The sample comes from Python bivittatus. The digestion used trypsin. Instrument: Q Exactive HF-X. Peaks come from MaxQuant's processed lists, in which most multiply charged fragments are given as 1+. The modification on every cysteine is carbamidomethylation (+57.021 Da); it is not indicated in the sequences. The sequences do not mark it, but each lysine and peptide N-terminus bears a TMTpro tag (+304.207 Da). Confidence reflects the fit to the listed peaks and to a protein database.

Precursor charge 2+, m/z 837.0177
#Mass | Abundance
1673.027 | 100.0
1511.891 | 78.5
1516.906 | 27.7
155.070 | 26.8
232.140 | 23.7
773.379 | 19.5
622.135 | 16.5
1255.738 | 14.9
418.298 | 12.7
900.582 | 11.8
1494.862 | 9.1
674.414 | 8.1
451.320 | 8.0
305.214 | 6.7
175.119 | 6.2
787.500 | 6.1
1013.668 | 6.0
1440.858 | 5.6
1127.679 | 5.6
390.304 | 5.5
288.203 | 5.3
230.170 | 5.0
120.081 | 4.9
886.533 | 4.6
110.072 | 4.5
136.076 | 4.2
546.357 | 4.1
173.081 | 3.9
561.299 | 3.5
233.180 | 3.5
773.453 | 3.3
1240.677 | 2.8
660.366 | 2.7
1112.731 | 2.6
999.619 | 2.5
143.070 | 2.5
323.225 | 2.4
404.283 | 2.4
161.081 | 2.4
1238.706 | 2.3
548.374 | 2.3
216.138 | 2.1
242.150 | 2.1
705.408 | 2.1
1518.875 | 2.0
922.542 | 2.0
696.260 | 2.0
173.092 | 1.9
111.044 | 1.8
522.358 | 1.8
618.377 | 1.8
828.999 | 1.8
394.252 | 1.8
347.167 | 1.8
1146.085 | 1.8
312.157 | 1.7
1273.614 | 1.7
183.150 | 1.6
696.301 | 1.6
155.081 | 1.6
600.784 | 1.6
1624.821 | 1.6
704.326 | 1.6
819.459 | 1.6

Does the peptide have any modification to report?
None.

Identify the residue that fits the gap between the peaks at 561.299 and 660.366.
Delta = 99.067; match: valine (V) (residue mass 99.068).

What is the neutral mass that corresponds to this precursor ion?
The expression (m/z − 1.00728) × 2 evaluates to 1672.021 Da.

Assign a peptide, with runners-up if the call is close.
IQQILLVITDGR [high, 99%]

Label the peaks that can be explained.
precursor 1673.027, y2 232.140, y11 1255.738, b1 418.298, b5 900.582, b3 674.414, cleaved tag 305.214, y1 175.119, b4 787.500, b6 1013.668, y10 1127.679, a1 390.304, y8 886.533, b2 546.357, y5 561.299, y7 773.453, y6 660.366, b7 1112.731, y9 999.619, y11-NH3 1238.706, y3 347.167

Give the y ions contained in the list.
y1, y2, y3, y5, y6, y7, y8, y9, y10 and y11.